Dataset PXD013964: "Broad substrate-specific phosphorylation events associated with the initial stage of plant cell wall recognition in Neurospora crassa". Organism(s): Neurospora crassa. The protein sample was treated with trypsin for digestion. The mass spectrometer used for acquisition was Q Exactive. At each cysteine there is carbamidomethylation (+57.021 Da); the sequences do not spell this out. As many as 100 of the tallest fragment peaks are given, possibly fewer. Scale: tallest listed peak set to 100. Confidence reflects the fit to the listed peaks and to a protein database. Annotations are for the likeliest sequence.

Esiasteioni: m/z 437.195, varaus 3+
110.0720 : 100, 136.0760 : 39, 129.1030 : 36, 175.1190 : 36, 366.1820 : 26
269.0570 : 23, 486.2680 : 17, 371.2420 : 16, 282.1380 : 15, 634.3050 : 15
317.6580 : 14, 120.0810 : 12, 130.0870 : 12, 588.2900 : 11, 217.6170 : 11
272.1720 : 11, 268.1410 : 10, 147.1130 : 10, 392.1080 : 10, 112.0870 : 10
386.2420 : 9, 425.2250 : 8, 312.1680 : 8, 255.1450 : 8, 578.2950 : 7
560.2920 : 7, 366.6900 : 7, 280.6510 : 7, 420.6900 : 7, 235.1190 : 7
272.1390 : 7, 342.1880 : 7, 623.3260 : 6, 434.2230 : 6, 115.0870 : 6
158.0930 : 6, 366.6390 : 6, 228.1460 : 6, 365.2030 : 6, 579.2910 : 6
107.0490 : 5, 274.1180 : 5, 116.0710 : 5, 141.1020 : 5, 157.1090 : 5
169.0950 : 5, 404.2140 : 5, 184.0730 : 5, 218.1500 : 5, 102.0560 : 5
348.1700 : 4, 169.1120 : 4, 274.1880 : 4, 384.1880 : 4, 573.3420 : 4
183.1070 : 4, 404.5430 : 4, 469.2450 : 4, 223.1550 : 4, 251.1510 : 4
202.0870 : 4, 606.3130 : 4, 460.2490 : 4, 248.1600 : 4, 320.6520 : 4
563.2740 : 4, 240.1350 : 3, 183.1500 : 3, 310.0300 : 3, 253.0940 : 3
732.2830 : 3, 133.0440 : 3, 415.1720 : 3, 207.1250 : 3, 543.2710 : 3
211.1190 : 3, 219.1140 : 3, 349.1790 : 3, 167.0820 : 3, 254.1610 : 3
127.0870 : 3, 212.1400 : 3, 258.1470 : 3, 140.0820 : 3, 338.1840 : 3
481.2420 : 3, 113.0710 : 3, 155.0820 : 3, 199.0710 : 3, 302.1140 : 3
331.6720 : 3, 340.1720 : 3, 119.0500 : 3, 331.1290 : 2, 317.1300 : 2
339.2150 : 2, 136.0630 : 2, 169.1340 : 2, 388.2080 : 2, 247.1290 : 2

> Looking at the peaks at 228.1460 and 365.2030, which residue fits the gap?
Spacing 137.0570 -> histidine (H), residue mass 137.0589.

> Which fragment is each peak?
247.13 y2+ | 384.19 y3+ | 481.24 y4+ | 578.30 y5+ | 228.15 b2+ | 365.20 b3+ | 183.11 b3++ | 331.13 b5++ | 732.28 b6+ | 415.17 b7++ | 366.18 y3-H2O+ | 211.12 b2-NH3+ | 434.22 b4-H3PO4+ | 217.62 b4-H3PO4++ | 563.27 b5-H3PO4+ | 282.14 b5-H3PO4++ | 634.31 b6-H3PO4+ | 317.66 b6-H3PO4++ | 102.06 Imm-E | 110.07 Imm-H | 112.09 Imm-R-NH3

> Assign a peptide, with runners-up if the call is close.
RAHS(+79.97)EAPPHID
Posterior probability: 99%

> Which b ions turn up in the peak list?
b2, b3, b5, b6 and b7.

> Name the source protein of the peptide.
DUF8035 domain-containing protein (NCU00627, Q7SI25), residues 310 to 320.

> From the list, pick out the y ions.
y2, y3, y4 and y5.

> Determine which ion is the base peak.
What appears at m/z 110.0720 is Imm-H, namely the immonium ion of histidine.